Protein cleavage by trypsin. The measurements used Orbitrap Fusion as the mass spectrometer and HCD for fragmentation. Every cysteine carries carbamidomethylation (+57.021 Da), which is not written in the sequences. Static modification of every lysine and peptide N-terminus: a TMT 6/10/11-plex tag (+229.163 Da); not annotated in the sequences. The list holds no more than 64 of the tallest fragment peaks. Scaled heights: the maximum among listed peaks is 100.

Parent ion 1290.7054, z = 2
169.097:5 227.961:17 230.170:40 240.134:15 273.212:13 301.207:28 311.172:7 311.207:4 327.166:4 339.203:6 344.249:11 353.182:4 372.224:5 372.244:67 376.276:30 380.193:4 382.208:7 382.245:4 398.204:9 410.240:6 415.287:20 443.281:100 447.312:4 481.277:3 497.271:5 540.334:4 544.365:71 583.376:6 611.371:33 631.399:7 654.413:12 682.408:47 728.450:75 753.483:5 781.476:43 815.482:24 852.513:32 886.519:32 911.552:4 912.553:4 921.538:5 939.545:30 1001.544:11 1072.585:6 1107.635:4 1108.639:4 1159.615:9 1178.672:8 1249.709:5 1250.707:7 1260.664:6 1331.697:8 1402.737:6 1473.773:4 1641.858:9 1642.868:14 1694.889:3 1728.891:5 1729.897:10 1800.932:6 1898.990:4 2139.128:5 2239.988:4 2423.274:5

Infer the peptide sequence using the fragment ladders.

Neutral mass 2579.396 Da (precursor m/z 1290.7054, 2+).

Series: y; read from: C-terminus; start: water plus a proton (19.018):
y1 376.276: +357.258 = K(+229.16)
y2 447.312: +71.036 = A
y3 544.365: +97.053 = P
y4 631.399: +87.034 = S
y5 728.450: +97.051 = P
y6 815.482: +87.032 = S
y7 886.519: +71.037 = A
y8 1001.544: +115.025 = D
y9 1072.585: +71.041 = A
y10 1159.615: +87.030 = S
y11 1260.664: +101.049 = T
y12 1331.697: +71.033 = A
y13 1402.737: +71.040 = A
y14 1473.773: +71.036 = A
y16 1641.858: +168.085 = a gap that could be A + P
y17 1728.891: +87.033 = S
y19 1898.990: +170.099 = a gap that could be A + V, or G + L/I
Interval from the last y ion to the full peptide (MH+): 681.41 = unidentified residues

b series | from N-terminus | start H+ (1.007):
b1 301.207: +300.200 = A with the terminal +229.16
b2 372.244: +71.037 = A
b3 443.281: +71.037 = A
b4 540.334: +97.053 = P
b5 611.371: +71.037 = A
b6 682.408: +71.037 = A
b7 781.476: +99.068 = V
b8 852.513: +71.037 = A
b9 939.545: +87.032 = S
b11 1107.635: +168.090 = a gap that could be A + P
b12 1178.672: +71.037 = A
b13 1249.709: +71.037 = A
b? 1694.889: +445.180 = unidentified residues

From these steps alone: AAAPAAVAS{168.090}AAATSADASPSPAK.

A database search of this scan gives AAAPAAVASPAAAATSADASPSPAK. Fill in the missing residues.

168.090: PA, 168.090 by calculation
The whole peptide comes to 2579.396 Da, against 2579.396 measured.

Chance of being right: 99%
Peaks accounted for: y1 at 376.276; y2 at 447.312; y3 at 544.365; y4 at 631.399; y5 at 728.450; y6 at 815.482; y7 at 886.519; y8 at 1001.544; y9 at 1072.585; y10 at 1159.615; y11 at 1260.664; y12 at 1331.697; y13 at 1402.737; y14 at 1473.773; y16 at 1641.858; y17 at 1728.891; y19 at 1898.990; b1 at 301.207; b2 at 372.244; b3 at 443.281; b4 at 540.334; b5 at 611.371; b6 at 682.408; b7 at 781.476; b8 at 852.513; b9 at 939.545; b11 at 1107.635; b12 at 1178.672; b13 at 1249.709; b18 at 1694.889; b9-18 at 921.538; a1 at 273.212; a2 at 344.249; a3 at 415.287; a5 at 583.376; a6 at 654.413; a7 at 753.483; a9 at 911.552; int(AP) at 169.097; int(AAP) at 240.134; int(AAPA) at 311.172; int(ASPA) at 327.166; int(PAAV) at 339.203; int(PSPA) at 353.182; int(PAAAA) at 382.208; int(PAAVA) at 410.240; int(PAAVAS) at 497.271; whole tag at 230.170; a9 M+1 at 912.553; b11 M+1 at 1108.639; b13 M+1 at 1250.707; y16 M+1 at 1642.868